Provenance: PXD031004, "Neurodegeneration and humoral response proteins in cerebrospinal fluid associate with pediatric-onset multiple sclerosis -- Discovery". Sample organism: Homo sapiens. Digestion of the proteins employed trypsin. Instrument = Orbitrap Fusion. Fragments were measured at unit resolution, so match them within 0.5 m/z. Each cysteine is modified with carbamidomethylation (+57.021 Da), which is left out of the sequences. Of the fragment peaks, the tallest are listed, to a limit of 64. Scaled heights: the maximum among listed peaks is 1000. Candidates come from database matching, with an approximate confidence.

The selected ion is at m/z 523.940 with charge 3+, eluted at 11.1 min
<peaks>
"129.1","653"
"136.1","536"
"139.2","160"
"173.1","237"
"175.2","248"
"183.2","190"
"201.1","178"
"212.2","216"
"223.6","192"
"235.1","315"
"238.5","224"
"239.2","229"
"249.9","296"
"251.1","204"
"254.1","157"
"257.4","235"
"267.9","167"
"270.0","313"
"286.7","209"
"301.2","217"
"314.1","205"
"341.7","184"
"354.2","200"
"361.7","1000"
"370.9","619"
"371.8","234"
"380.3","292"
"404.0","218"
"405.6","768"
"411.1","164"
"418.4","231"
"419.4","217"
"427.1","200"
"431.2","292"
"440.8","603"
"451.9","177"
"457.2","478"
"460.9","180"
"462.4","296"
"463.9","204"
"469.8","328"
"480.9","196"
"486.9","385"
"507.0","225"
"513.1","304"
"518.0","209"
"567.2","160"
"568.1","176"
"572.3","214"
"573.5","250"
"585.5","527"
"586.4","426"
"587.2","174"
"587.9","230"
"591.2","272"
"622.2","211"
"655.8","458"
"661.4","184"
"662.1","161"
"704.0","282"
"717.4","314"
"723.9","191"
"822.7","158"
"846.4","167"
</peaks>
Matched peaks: 136.1: immonium Y | 175.2: y1 | 361.7: y6^2+ | 380.3: b3-H2O | 457.2: y4 | 469.8: y12^3+ | 518.0: parent-H2O^3+ | 585.5: y5 | 655.8: y11^2+ | 704.0: y12^2+
Assignment: YPHTHLVHQANPR, secure, 99%
Molecular formula: C70H104N24O18
Calculated monoisotopic mass: 1568.7960 Da
Bond coverage: 6 of 12
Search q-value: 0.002
Residues whose order the peaks leave open: H3-V7, A10-P12